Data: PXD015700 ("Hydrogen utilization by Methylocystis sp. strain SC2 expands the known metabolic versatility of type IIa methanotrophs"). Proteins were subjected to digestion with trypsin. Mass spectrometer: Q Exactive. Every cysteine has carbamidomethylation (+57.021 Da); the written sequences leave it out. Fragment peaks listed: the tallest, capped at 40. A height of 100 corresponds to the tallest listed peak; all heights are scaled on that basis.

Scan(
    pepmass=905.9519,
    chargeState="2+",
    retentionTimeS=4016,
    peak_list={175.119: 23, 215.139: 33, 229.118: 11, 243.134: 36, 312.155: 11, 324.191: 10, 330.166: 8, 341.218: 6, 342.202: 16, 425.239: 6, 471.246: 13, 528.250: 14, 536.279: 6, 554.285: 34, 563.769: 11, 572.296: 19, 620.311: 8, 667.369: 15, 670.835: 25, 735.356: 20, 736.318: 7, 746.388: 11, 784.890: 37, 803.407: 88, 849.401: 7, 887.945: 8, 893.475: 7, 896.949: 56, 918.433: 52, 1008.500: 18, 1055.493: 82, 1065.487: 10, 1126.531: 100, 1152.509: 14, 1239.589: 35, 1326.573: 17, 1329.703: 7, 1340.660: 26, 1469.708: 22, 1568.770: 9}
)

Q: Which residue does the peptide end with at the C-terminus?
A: The residue is arginine (R).

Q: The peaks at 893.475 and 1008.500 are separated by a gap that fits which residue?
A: Gap of 115.025 observed, consistent with residue mass 115.027 for aspartate (D).

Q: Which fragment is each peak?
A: y1 +R at 175.119; y6 at 746.388; y7 +G at 803.407; y8 +D at 918.433; y9 +H at 1055.493; y9²⁺ at 528.250; y10 +A at 1126.531; y10²⁺ at 563.769; y11²⁺ +I at 620.311; y12 +T at 1340.660; y12²⁺ at 670.835; y13 +E at 1469.708; y13²⁺ at 735.356; y14 +V at 1568.770; y14²⁺ at 784.890; b2 +EI at 243.134; b3 +V at 342.202; b4 +E at 471.246; b5 +T at 572.296; b8 +IAH at 893.475; b9 +D at 1008.500; b3-H2O at 324.191; b5-H2O at 554.285; b6-H2O at 667.369; a2 at 215.139; precursor-H2O²⁺ at 896.949; int(VE) at 229.118; int(VET-H2O) at 312.155; int(VET) at 330.166

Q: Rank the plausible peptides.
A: EIVETIAHDGPMTLER (confidence 99%)

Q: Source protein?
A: Class I SAM-dependent methyltransferase (F7D13_13275, A0ABX6EJG8, Methylocystis rosea), residues 7 to 22; it is shared, with other genes numbering 1.

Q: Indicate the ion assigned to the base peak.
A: Ion y10 is the peak at m/z 1126.531: the last 10 residues (AHDGPMTLER), charge 1+.

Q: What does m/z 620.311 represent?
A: The peak at m/z 620.311 is the ion y11²⁺, which here means the last 11 residues (IAHDGPMTLER), charge 2+.

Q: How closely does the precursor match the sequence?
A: Calculated m/z: 905.9538; error: -2.1 ppm.